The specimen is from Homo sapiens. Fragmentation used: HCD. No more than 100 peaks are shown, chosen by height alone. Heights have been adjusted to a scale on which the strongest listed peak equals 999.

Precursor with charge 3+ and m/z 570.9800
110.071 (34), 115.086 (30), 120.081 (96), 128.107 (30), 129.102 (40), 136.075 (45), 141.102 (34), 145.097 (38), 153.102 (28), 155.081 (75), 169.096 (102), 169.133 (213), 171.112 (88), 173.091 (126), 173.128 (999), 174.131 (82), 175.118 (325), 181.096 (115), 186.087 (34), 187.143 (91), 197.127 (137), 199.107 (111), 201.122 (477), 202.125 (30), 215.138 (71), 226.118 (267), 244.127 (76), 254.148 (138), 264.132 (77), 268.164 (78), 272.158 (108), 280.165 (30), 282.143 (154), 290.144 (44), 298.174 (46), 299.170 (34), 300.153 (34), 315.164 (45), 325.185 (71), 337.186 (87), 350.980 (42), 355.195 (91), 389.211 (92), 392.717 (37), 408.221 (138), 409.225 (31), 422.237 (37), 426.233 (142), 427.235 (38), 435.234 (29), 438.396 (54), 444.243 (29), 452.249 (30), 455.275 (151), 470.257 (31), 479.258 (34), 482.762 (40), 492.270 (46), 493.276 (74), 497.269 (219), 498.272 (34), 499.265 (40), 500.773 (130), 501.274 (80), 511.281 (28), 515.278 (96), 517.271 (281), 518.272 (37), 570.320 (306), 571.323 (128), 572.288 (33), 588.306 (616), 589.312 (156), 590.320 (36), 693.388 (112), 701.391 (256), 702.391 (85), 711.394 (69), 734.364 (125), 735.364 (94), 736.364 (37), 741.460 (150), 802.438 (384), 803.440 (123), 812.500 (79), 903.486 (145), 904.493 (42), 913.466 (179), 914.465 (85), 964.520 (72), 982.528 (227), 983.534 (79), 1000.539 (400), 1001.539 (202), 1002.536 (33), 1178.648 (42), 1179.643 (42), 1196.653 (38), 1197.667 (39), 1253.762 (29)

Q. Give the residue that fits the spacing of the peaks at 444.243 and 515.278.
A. Spacing 71.035 -> alanine (A), residue mass 71.037.

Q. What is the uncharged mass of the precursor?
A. 1709.918 Da, which is the difference m/z − 1.00728 multiplied by 3.

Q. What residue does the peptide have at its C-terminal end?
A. Arginine [R].

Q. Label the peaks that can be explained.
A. 175.118 y1 +R, 290.144 y2 +D, 389.211 y3 +V, 517.271 y4 +Q, 588.306 y5 +A, 701.391 y6 +L, 802.438 y7 +T, 903.486 y8 +T, 452.249 y8^2, 1000.539 y9 +P, 500.773 y9^2, 1196.653 y11 +PV, 201.122 b2 +SL, 272.158 b3 +A, 444.243 b5 +TA, 515.278 b6 +A, 711.394 b8 +PV, 499.265 y4-18, 392.717 y7-18^2, 982.528 y9-18, 1178.648 y11-18, 254.148 b3-18, 355.195 b4-18, 426.233 b5-18, 497.269 b6-18, 693.388 b8-18, 173.128 a2, 141.102 int. AP-28, 145.097 int. AT-28, 155.081 int. AT-18, 169.096 int. AP, 169.133 int. PV-28, 171.112 int. PT-28, 173.091 int. AT, 181.096 int. PT-18, 187.143 int. TL-28, 197.127 int. PV, 199.107 int. PT, 215.138 int. TL, 226.118 int. ATA-18, 244.127 int. ATA, 268.164 int. APV, 280.165 int. VPT-18, 282.143 int. PTT-18, 298.174 int. VPT, 299.170 int. AQV, 300.153 int. PTT, 315.164 int. ATAA, 174.131 a2 M+1, 202.125 b2 M+1, 427.235 b5-18 M+1, 498.272 b6-18 M+1, 501.274 y9^2 M+1, 518.272 y4 M+1, 589.312 y5 M+1, 590.320 y5 M+2, 702.391 y6 M+1, 803.440 y7 M+1, 904.493 y8 M+1, 983.534 y9-18 M+1, 1001.539 y9 M+1, 1002.536 y9 M+2, 1179.643 y11-18 M+1

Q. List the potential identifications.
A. {"SLATAAPVPTTLAQVDR": "99%"}

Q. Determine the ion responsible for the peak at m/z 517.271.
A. m/z 517.271 represents y4, namely the last 4 residues (QVDR), charge 1+.

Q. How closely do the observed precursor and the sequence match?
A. The calculated m/z is 570.9843, so the error is -7.6 ppm.

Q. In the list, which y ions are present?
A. y1, y2, y3, y4, y5, y6, y7, y8, y9 and y11.